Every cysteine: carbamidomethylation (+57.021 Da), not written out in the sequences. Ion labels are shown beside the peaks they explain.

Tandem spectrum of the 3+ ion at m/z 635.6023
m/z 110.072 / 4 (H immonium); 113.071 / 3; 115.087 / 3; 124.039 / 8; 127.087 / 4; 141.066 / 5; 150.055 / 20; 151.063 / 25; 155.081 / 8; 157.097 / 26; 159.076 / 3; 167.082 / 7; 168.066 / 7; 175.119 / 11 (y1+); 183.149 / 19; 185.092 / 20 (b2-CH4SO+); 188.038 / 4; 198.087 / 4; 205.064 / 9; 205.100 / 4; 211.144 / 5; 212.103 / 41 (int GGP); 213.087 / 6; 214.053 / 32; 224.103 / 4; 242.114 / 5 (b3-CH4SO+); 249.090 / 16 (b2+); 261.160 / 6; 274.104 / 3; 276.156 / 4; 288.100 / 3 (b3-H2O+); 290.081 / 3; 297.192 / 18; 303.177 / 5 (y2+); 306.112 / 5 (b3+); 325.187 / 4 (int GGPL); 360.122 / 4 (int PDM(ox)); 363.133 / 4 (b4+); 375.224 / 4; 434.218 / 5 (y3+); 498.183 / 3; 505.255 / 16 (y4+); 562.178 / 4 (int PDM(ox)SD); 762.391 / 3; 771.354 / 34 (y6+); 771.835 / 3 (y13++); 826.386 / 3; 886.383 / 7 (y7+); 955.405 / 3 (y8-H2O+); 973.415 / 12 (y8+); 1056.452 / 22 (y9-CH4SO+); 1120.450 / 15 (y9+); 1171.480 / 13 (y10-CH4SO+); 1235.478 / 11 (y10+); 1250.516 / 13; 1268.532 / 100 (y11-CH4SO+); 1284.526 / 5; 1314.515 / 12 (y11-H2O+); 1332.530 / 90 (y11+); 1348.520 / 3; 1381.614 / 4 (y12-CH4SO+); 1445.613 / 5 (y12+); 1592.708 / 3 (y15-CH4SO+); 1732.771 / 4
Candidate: TM(ox)GGPLPDM(ox)SDHEAMQR (almost certain)
Elemental formula: C75H121N23O29S3 | Theoretical neutral mass: 1903.7863 Da | Mass error: -0.6 ppm | Bonds covered: 14 of 16 | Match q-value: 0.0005 | Protein: Mitochondrial import receptor subunit TOM20 homolog (LOC118276916, A0A2H1WSJ2) | Observed mass: 1903.785 Da

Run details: Organisms in this study: Spodoptera frugiperda and Trichoplusia ni. Protease used: trypsin. Fragments with a clear isotope pattern were recalculated as singly charged ions.